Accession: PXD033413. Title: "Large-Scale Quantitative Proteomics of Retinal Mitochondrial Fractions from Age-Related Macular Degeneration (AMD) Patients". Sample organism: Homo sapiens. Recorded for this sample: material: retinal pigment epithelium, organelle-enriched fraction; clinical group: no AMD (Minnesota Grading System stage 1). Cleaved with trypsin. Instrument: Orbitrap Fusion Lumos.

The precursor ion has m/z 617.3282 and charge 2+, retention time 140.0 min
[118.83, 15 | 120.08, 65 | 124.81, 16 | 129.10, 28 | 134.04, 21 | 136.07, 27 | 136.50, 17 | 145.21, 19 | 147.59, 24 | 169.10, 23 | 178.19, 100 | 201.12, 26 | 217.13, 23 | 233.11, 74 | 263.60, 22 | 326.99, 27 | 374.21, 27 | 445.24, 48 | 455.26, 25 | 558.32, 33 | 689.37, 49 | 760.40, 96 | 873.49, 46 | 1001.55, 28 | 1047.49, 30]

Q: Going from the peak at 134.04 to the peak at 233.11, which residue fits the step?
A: Subtraction gives 99.07, which matches the residue mass of valine (V) (99.07).

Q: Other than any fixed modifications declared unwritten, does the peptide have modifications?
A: None to report.

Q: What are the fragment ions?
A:
134.04: y1 +D
233.11: y2 +V
169.10: b2 +AP
689.37: b6
760.40: b7 +A
873.49: b8 +L
1001.55: b9 +Q
374.21: PLY internal
455.26: PFPL internal
120.08: Imm-F
136.07: Imm-Y

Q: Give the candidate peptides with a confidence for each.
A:
1. APFPLYALQVD [secure]

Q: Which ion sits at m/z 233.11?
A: The signal at m/z 233.11 corresponds to y2, namely the last 2 residues (VD), charge 1+.